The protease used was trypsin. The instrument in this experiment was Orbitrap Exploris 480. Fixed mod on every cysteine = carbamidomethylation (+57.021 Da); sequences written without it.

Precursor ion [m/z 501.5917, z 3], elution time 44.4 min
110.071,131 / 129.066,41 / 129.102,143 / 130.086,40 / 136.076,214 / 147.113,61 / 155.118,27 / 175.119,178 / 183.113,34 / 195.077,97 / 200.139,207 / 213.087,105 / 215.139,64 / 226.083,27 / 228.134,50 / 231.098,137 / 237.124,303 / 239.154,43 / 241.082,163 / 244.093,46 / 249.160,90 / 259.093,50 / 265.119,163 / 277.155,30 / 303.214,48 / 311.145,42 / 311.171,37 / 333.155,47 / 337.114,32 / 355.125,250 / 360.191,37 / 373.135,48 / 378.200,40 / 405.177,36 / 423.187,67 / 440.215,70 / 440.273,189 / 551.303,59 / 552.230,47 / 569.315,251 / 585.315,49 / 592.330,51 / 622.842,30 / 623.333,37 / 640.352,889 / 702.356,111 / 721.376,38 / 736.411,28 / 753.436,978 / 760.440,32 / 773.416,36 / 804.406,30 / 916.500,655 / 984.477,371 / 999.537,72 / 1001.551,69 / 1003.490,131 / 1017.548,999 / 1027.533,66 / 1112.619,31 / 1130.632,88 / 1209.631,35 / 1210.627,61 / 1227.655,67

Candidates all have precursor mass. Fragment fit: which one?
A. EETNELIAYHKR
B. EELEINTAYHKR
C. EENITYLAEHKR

(C)
Totals of matched b and y ions: 5 for A, 5 for B and 12 for C.

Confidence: very strong, 99%
What each peak is: 175.119: y1; 303.214: y2; 440.273: y3; 569.315: y4; 640.352: y5; 753.436: y6; 916.500: y7; 1017.548: y8; 1130.632: y9; 622.842: y10++; 259.093: b2; 373.135: b3; 551.303: y4-H2O; 736.411: y6-NH3; 999.537: y8-H2O; 1112.619: y9-H2O; 1227.655: y10-NH3; 241.082: b2-H2O; 355.125: b3-H2O; 231.098: a2; 200.139: int NI-CO; 215.139: int IT; 226.083: int EN-H2O; 228.134: int NI; 237.124: int TY-CO; 244.093: int EN; 249.160: int YL-CO; 265.119: int TY; 277.155: int YL; 360.191: int ITY-H2O; 378.200: int ITY; 110.071: immonium H; 136.076: immonium Y